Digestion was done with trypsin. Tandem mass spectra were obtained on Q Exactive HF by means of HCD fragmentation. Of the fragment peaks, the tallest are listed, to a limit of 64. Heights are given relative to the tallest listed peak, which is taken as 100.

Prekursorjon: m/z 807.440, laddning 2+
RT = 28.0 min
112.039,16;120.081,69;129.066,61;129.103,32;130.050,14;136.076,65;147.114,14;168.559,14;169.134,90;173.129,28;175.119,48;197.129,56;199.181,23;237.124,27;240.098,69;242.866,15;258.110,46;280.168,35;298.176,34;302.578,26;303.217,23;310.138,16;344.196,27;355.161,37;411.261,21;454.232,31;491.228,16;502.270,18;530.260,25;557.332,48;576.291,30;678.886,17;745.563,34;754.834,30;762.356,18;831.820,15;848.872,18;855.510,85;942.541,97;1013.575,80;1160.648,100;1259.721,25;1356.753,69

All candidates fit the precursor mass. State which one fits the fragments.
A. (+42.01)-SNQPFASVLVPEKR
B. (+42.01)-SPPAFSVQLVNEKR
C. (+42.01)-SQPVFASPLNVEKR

C, peptide (+42.01)-SQPVFASPLNVEKR.

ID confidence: confident, 99%
Matched peaks:
ion	m/z
y10	1160.648
y8	942.541
internal-PV-28	169.134
y7	855.510
y9	1013.575
F immonium	120.081
b2-18	240.098
y12	1356.753
internal-PV	197.129
y1	175.119
b2	258.110
b3	355.161
internal-SPL-18	280.168
internal-SPL	298.176
b4	454.232
internal-PVF	344.196
y11	1259.721
y2	303.217
internal-PVFAS	502.270
y12(2+)	678.886
b1	130.050